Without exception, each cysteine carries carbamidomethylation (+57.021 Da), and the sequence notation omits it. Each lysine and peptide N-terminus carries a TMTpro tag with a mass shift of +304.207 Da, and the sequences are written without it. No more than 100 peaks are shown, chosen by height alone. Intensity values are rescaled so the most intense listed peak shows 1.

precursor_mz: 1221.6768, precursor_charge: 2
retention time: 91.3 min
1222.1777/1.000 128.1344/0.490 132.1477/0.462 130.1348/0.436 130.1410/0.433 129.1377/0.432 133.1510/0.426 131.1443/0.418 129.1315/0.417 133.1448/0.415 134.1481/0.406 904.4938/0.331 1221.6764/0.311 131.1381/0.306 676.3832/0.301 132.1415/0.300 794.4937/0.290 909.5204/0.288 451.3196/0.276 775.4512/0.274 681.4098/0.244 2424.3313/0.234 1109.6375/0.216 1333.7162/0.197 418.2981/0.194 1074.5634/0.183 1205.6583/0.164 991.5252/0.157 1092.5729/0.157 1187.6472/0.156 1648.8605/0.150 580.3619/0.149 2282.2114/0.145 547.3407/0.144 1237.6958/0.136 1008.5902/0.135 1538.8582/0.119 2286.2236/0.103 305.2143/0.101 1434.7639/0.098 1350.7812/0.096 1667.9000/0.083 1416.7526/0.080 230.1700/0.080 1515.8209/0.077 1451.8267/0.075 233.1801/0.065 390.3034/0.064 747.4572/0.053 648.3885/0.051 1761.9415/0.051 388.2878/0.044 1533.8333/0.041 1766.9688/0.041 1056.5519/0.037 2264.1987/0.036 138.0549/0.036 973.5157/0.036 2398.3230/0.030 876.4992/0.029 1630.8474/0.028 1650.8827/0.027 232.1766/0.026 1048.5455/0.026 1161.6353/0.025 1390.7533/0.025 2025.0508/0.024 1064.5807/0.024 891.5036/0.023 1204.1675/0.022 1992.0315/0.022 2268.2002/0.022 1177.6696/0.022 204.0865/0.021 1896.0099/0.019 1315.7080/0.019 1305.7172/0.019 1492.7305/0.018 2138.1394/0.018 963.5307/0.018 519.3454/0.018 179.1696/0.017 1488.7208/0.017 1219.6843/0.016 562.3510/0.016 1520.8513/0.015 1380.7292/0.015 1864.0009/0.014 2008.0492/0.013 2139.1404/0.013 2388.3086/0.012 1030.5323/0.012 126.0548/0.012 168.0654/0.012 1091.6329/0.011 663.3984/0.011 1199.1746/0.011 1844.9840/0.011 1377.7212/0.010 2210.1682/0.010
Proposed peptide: LEEVESTLQTVDLTEK (prob. 0.99)
Calculated mass: 2441.3398 Da; Explained intensity: 83%; Source protein: Breast carcinoma-amplified sequence 1 homolog (Bcas1, Q3ZB98); Residues: 406-421; Protein's organism: Rattus norvegicus; Residues whose order the peaks leave open: none
Matched peaks:
mz,ion
128.1344,tag reporter
129.1315,tag reporter
129.1377,tag reporter
130.1348,tag reporter
130.1410,tag reporter
131.1381,tag reporter
131.1443,tag reporter
132.1415,tag reporter
132.1477,tag reporter
133.1448,tag reporter
133.1510,tag reporter
134.1481,tag reporter
305.2143,cleaved tag
390.3034,a1
418.2981,b1
451.3196,y1
519.3454,a2
547.3407,b2
562.3510,y2-H2O
580.3619,y2
648.3885,a3
663.3984,y3-H2O
676.3832,b3
681.4098,y3
747.4572,a4
775.4512,b4
794.4937,y4
876.4992,a5
891.5036,y5-H2O
904.4938,b5
909.5204,y5
963.5307,a6
973.5157,b6-H2O
991.5252,b6
1008.5902,y6
1064.5807,a7
1074.5634,b7-H2O
1091.6329,y7-H2O
1092.5729,b7
1109.6375,y7
1177.6696,a8
1187.6472,b8-H2O
1205.6583,b8
1219.6843,y8-H2O
1221.6764,precursor^2
1237.6958,y8
1305.7172,a9
1315.7080,b9-H2O
1333.7162,b9
1350.7812,y9
1416.7526,b10-H2O
1434.7639,b10
1451.8267,y10
1515.8209,b11-H2O
1520.8513,y11-H2O
1533.8333,b11
1538.8582,y11
1630.8474,b12-H2O
1648.8605,b12
1650.8827,y12-NH3
1667.9000,y12
1761.9415,b13
1766.9688,y13
1844.9840,b14-H2O
1896.0099,y14
1992.0315,b15
2025.0508,y15

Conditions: The sample derives from Rattus norvegicus. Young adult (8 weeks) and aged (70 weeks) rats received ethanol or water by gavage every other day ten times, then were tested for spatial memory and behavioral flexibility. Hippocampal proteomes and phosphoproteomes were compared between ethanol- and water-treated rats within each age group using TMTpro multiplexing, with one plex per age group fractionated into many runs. Hippocampus homogenized in 8 M urea/HEPES by sonication, reduced with TCEP, alkylated with iodoacetamide, trypsin digested; TMTpro labelled, fractionated, phosphopeptides enriched for phospho runs; analysed on Q Exactive HF. The protease here was trypsin. MS instrument: Q Exactive HF.